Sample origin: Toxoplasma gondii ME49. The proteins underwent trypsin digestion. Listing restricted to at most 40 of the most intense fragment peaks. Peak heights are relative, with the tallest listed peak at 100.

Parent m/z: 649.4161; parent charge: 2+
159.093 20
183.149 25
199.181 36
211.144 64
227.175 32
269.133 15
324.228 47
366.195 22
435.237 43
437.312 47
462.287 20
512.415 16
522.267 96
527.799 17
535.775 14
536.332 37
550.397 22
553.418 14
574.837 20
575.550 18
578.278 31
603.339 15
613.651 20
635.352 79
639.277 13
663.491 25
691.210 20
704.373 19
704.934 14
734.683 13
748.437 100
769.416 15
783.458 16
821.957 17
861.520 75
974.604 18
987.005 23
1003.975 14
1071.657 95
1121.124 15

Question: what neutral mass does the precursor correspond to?
1296.818 Da, found by subtracting 1.00728 from the m/z and multiplying the difference by 2.

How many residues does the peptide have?
11 residues long.

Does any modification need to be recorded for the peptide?
No.

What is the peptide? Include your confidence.
LLPLLLLSPYR 99%

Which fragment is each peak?
183.149 -> int LP-CO; 199.181 -> a_2; 211.144 -> int LP; 227.175 -> b_2; 324.228 -> b_3; 435.237 -> y_3; 437.312 -> b_4; 522.267 -> y_4; 536.332 -> y_9++; 550.397 -> b_5; 635.352 -> y_5; 748.437 -> y_6; 861.520 -> y_7; 974.604 -> y_8; 1071.657 -> y_9

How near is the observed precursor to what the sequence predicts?
Taking 649.4157 as the calculated m/z, the error equals +0.5 ppm.

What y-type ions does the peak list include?
y3, y4, y5, y6, y7, y8 and y9.

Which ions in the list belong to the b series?
b2, b3, b4 and b5.